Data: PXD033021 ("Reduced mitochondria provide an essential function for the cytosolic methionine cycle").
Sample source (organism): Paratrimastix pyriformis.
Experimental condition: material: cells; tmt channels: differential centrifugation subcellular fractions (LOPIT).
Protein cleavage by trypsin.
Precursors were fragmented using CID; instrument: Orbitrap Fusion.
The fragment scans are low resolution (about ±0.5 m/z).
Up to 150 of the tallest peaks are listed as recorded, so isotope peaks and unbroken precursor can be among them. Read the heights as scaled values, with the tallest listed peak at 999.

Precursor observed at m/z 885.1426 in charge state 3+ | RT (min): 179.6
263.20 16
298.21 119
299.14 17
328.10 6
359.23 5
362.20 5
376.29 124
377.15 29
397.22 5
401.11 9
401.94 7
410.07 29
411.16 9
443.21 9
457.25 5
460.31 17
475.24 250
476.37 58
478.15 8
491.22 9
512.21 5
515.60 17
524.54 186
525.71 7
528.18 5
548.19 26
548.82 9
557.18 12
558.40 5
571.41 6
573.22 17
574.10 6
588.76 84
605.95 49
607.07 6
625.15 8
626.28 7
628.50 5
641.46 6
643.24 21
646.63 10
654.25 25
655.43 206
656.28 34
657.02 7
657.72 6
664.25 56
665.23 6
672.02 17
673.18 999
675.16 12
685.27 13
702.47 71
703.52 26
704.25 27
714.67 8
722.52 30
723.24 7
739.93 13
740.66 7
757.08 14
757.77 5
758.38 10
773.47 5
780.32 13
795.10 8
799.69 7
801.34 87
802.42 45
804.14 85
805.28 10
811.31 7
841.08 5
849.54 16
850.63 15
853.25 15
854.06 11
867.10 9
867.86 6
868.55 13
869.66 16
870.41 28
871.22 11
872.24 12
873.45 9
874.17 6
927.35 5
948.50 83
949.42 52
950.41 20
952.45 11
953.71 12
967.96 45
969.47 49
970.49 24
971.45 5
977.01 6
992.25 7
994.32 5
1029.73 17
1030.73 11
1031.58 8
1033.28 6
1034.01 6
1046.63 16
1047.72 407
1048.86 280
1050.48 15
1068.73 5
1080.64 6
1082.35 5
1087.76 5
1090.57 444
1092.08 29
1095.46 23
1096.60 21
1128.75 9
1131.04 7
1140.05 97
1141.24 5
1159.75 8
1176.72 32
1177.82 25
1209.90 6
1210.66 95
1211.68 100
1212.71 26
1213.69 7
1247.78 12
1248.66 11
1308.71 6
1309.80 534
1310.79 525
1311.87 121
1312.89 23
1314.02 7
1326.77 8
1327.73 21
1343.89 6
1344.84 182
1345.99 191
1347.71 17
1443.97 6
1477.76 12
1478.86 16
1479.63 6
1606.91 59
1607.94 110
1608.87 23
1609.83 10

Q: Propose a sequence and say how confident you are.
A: [+229.1629]-FNYFFFDVPAEPTFNLVK[+229.1629] (high, 99%)

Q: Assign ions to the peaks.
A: y(1) at 376.29, y(2) at 475.24, y(4) at 702.47, y(7) at 1047.72, y(7)^2+ at 524.54, y(8) at 1176.72, y(10) at 1344.84, y(10)^2+ at 673.18, y(11)^2+ at 722.52, b(3) at 654.25, b(4) at 801.34, b(5) at 948.50, b(6) at 1095.46, b(7) at 1210.66, b(8) at 1309.80, b(8)^2+ at 655.43, b(9)^2+ at 704.25, b(11) at 1606.91, b(11)^2+ at 804.14, b(17)^2+ at 1140.05, y(10)-NH3 at 1327.73, y(3) or y(8)^2+ at 588.76, y(2) M+1 at 476.37, y(4) M+1 at 703.52, b(4) M+1 at 802.42, b(5) M+1 at 949.42, y(7) M+1 at 1048.86, y(8) M+1 at 1177.82, b(8) M+1 at 1310.79, y(10) M+1 at 1345.99

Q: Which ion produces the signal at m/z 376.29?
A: m/z: 376.29 | Ion: y(1) | Description: the last residue (K), charge 1+

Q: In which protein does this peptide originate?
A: EGF-like domain-containing protein (PAPYR_5068, A0ABQ8UMT4), residues 74 to 91.

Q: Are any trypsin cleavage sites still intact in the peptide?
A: It has none.

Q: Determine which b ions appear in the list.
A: b3, b4, b5, b6, b7, b8, b9, b11 and b17.